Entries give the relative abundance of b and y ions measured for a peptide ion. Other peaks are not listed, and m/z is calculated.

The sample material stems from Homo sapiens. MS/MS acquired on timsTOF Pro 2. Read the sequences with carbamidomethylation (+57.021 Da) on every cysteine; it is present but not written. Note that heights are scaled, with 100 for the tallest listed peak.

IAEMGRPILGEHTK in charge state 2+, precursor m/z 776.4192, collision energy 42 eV
	(1367.710, 35.01) <y12>
	(1304.678, 75.00) <b12>
	(1238.667, 31.67) <y11>
	(1167.619, 52.49) <b11>
	(1107.627, 34.16) <y10>
	(1038.576, 60.01) <b10>
	(981.555, 41.67) <b9>
	(894.504, 45.00) <y8>
	(868.471, 43.33) <b8>
	(797.452, 64.16) <y7>
	(755.387, 29.17) <b7>
	(684.367, 53.32) <y6>
	(658.334, 18.33) <b6>
	(571.283, 35.84) <y5>
	(385.219, 63.33) <y3>
	(314.171, 100.00) <b3>
	(248.160, 70.85) <y2>

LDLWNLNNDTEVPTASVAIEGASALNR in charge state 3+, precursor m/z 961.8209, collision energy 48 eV
	(1456.775, 48.29) <y15>
	(1427.680, 48.29) <b12>
	(1359.723, 34.69) <y14>
	(1328.612, 35.38) <b11>
	(1199.569, 43.53) <b10>
	(1187.638, 25.85) <y12>
	(1100.606, 48.97) <y11>
	(1001.537, 21.77) <y10>
	(983.495, 43.53) <b8>
	(930.500, 100.00) <y9>
	(817.416, 74.17) <y8>
	(755.409, 75.49) <b6>
	(728.891, 89.11) <y15²⁺>
	(688.374, 54.44) <y7>
	(642.325, 35.38) <b5>
	(631.352, 63.96) <y6>
	(560.315, 40.14) <y5>
	(528.282, 46.95) <b4>
	(501.272, 6.12) <y10²⁺>
	(473.283, 59.18) <y4>

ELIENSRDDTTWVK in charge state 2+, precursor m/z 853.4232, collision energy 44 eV
	(1559.734, 67.14) <b13>
	(1460.665, 72.85) <b12>
	(1274.586, 34.28) <b11>
	(1221.586, 28.56) <y10>
	(1072.491, 72.85) <b9>
	(1020.511, 38.57) <y8>
	(864.410, 72.85) <y7>
	(749.383, 61.43) <y6>
	(686.336, 100.00) <b6>
	(634.356, 70.02) <y5>

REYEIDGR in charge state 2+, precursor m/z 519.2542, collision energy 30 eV
	(881.400, 37.13) <y7>
	(863.389, 100.00) <b7>
	(806.368, 67.63) <b6>
	(752.357, 47.61) <y6>
	(691.341, 47.61) <b5>
	(578.257, 23.80) <b4>
	(460.251, 63.82) <y4>
	(232.140, 91.41) <y2>

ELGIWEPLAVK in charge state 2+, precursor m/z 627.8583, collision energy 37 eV
	(1125.667, 14.37) <y10>
	(1012.583, 56.10) <y9>
	(955.561, 15.95) <y8>
	(938.498, 15.69) <b8>
	(842.477, 100.00) <y7>
	(825.414, 14.62) <b7>
	(728.361, 19.68) <b6>
	(656.398, 27.93) <y6>
	(599.319, 8.51) <b5>
	(527.355, 89.11) <y5>
	(413.239, 13.83) <b4>
	(317.218, 23.40) <y3>
	(300.155, 19.95) <b3>
	(246.181, 14.10) <y2>
	(243.134, 27.66) <b2>

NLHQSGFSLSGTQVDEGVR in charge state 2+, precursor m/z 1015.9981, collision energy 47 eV
	(1666.803, 66.65) <y16>
	(1538.745, 27.95) <y15>
	(1451.713, 24.73) <y14>
	(1394.691, 90.33) <y13>
	(1357.650, 91.41) <b13>
	(1247.623, 58.06) <y12>
	(1160.591, 53.76) <y11>
	(1071.522, 96.78) <b10>
	(1047.506, 12.90) <y10>
	(960.474, 53.76) <y9>
	(903.453, 100.00) <y8>
	(871.406, 47.31) <b8>
	(784.374, 83.89) <b7>
	(674.347, 46.24) <y6>
	(637.305, 39.79) <b6>
	(580.284, 11.83) <b5>
	(575.278, 81.74) <y5>
	(493.252, 92.48) <b4>
	(460.251, 64.50) <y4>
	(365.193, 89.26) <b3>
	(331.209, 84.96) <y3>

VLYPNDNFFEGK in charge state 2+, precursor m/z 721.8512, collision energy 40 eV
	(1343.627, 5.23) <y11>
	(1230.543, 27.98) <y10>
	(1110.526, 6.62) <b9>
	(1067.479, 100.00) <y9>
	(970.427, 28.47) <y8>
	(963.457, 2.21) <b8>
	(856.384, 15.21) <y7>
	(816.389, 5.81) <b7>
	(741.357, 20.32) <y6>
	(702.346, 2.79) <b6>
	(627.314, 14.87) <y5>
	(480.245, 13.82) <y4>
	(473.276, 11.73) <b4>
	(376.223, 10.92) <b3>
	(333.177, 19.40) <y3>
	(213.160, 10.46) <b2>
	(204.134, 19.40) <y2>